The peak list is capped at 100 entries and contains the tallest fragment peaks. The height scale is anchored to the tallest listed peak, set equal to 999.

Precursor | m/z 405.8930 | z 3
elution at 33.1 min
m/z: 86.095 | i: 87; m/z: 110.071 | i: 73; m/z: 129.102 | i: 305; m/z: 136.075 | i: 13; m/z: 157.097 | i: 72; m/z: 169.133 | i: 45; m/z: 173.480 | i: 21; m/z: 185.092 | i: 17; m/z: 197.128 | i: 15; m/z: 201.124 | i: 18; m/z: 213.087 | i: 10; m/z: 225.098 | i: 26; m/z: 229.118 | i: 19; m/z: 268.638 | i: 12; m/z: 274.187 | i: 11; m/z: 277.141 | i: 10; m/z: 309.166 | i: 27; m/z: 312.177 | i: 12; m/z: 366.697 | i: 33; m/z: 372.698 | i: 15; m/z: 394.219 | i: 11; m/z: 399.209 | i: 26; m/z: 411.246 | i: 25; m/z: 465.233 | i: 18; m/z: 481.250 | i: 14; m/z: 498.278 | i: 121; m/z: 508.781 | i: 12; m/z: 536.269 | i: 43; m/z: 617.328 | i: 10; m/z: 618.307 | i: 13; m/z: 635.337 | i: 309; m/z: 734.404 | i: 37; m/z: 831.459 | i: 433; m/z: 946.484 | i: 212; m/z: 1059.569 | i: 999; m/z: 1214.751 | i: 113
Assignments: 274.19 = y_2, 411.25 = y_3, 498.28 = y_4, 635.34 = y_5, 734.40 = y_6, 831.46 = y_7, 946.48 = y_8, 1059.57 = y_9, 157.10 = b_2, 394.22 = y_3-NH3, 481.25 = y_4-NH3, 617.33 = y_5-H2O, 618.31 = y_5-NH3, 309.17 = y_5-H2O(2+), 465.23 = y_8-NH3(2+), 129.10 = a_2, 169.13 = PV-CO internal, 185.09 = DP-CO internal, 197.13 = PV internal, 201.12 = ID-CO internal, 213.09 = DP internal, 225.10 = HS internal, 229.12 = ID internal, 86.10 = immonium L/I, 110.07 = immonium H
Likeliest peptide: GVIDPVHSHRV (very strong)
Theoretical neutral mass: 1214.6520 Da | Precursor error: +4.2 ppm | Neutral mass: 1214.657 Da

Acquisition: Sample: Homo sapiens. Conditions of this sample: run type: fraction series; strain: SK-N-MC expressing HLA-A*02:01; material: cells; health: Ewing sarcoma; treatment: untreated; extract: HLA class I peptides (bb7.2 immunoprecipitation); fraction: 4. These peptides were analyzed without prior protease digestion. Spectra from Orbitrap Fusion.